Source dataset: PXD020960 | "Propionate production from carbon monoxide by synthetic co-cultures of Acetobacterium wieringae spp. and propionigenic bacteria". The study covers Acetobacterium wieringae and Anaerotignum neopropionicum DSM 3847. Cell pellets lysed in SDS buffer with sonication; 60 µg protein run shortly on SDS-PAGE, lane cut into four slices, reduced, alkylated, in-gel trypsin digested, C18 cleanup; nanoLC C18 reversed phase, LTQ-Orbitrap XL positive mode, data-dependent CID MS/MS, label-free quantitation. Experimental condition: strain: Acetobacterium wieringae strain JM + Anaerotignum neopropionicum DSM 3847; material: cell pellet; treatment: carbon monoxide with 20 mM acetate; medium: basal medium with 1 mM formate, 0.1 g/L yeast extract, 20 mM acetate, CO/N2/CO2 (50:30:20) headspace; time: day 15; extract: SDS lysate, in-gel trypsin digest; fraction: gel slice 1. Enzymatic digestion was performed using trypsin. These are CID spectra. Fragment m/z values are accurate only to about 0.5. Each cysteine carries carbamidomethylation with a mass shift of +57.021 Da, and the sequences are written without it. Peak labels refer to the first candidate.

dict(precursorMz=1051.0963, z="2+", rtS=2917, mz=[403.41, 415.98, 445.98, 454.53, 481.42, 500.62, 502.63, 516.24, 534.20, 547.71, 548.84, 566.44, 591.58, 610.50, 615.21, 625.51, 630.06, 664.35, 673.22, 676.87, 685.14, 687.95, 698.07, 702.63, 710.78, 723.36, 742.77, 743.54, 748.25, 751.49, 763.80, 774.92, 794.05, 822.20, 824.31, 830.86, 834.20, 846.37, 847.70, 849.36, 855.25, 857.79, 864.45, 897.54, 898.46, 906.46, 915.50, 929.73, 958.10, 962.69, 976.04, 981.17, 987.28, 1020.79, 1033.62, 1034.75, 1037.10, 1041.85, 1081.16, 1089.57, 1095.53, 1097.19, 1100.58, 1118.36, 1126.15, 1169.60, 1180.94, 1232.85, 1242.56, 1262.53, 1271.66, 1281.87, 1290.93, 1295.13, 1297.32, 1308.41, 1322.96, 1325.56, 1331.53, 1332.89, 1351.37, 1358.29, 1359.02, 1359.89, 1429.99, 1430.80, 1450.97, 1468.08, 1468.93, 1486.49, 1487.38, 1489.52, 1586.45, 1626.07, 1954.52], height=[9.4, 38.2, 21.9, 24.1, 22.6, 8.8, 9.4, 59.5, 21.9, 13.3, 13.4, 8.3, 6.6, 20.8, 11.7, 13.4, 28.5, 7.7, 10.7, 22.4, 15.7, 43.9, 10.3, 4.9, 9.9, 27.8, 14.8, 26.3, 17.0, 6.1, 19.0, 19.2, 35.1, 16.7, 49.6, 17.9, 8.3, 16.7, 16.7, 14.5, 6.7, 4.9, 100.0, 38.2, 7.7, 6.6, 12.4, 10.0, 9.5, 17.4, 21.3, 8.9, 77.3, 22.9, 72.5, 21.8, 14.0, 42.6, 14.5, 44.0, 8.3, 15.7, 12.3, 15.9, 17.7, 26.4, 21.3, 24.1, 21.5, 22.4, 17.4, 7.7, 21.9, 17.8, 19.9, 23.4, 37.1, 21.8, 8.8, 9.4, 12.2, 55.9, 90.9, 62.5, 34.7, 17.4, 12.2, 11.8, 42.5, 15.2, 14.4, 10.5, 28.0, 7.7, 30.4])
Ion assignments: b(4) = 403.41, b(5) = 516.24, b(6) = 615.21, b(8) = 743.54, y(7) = 751.49, y(8) = 864.45, y(19)++ = 906.46, y(10) = 1020.79, parent-H2O++ = 1041.85, b(15)-H2O = 1332.89, y(14) = 1359.02, y(14) isotope = 1359.89, y(15) = 1429.99, y(15) isotope = 1430.80
Sequence: AFAIIVGAPAGIGVLM[+15.9949]SDAALK, probability 90%
Elemental formula: C96H161N23O27S; Theoretical neutral mass: 2100.1653 Da; Error: +6.1 ppm; Cleavages seen: 9 of 21; Protein: Propanediol utilization microcompartment protein PduB (pduB, A0A1F2PF52); Organism: Acetobacterium wieringae